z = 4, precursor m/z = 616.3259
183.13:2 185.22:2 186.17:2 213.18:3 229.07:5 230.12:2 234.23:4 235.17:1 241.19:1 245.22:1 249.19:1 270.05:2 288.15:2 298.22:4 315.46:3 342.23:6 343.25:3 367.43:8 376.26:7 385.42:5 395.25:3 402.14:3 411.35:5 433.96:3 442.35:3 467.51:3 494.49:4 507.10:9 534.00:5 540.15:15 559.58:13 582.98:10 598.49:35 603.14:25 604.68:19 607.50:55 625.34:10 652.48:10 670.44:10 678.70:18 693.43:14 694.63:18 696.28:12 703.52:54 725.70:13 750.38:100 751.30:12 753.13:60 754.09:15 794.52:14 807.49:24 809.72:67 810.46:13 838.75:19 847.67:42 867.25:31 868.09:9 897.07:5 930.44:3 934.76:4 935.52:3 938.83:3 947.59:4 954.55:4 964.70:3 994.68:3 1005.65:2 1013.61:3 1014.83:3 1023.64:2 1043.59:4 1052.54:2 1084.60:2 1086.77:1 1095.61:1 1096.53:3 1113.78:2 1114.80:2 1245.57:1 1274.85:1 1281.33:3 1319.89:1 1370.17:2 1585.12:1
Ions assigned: b2-H2O 270.05, b2 288.15, y16³⁺ or b11-H2O²⁺ 598.49, b11²⁺ 607.50, y11²⁺ 625.34, b6-H2O 652.48, b6 670.44, y19-H2O³⁺ 696.28, y13²⁺ or y20³⁺ 725.70, y15-H2O²⁺ or y15-NH3²⁺ 838.75, y15²⁺ 847.67, y16²⁺ 897.07, y17²⁺ 947.59, b9 1013.61, y19-H2O²⁺ 1043.59, b10-H2O 1096.53
Putative peptide: WTAPLTVDETVYAQSLTDKPVK
How sure: 0.99
PTMs: none | Elemental formula: C112H176N26O36 | Calculated monoisotopic mass: 2461.2741 Da | Mass error: +0.2 ppm | Share of listed intensity explained: 25% | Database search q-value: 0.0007 | Organism: Staphylococcus aureus | Measured neutral mass: 2461.274 Da | Order taken from the database: W1-T2, A3-L5, D8-E9, T10-V11, Y12-K22

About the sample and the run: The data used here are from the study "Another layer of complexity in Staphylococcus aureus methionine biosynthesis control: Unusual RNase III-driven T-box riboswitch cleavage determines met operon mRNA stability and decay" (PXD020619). Organism(s): Staphylococcus aureus subsp. aureus str. Newman. Recorded for this sample: strain: Newman; material: cells; medium: chemically defined medium without methionine; treatment: methionine addition after methionine deprivation; dose: 10 mM methionine. Cleavage enzyme: trypsin. The fragment scans are low resolution (about ±0.5 m/z).